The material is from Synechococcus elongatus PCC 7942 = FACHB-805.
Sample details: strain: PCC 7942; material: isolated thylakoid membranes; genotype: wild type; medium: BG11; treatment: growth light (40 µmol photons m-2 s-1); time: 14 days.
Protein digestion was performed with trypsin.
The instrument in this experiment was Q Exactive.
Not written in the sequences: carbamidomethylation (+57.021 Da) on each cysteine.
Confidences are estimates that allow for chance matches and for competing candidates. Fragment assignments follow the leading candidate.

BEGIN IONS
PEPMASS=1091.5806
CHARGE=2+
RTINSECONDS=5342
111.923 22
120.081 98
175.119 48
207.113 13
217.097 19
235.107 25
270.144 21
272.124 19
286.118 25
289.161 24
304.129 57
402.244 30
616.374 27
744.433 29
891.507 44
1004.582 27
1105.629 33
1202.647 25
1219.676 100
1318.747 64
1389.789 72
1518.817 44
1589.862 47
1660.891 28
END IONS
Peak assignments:
  1219.676 y10+
  120.081 immonium F
  1389.789 y12+
  1318.747 y11+
  304.129 b3-H2O+
  175.119 y1+
  1589.862 y14+
  891.507 y7+
  1518.817 y13+
  1105.629 y9+
  402.244 y3+
  744.433 y6+
  1660.891 y15+
  616.374 y5+
  1004.582 y8+
  1202.647 y10-NH3+
  235.107 b2+
  289.161 y2+
  217.097 b2-H2O+
  272.124 internal AAE
  207.113 a2+
Rank 1: FSSLSAAEAVNTLFQTILNR
Match probability: 99%
Close rivals: none close
Molecular formula: C97H156N26O31
Theoretical neutral mass: 2181.1430 Da
Intensity explained: 93%
Backbone bonds with an ion: 15 of 19
Protein match: DUF4214 domain-containing protein (Synpcc7942_1128, Q31P61)
Organism: Synechococcus elongatus
Precursor neutral mass: 2181.147 Da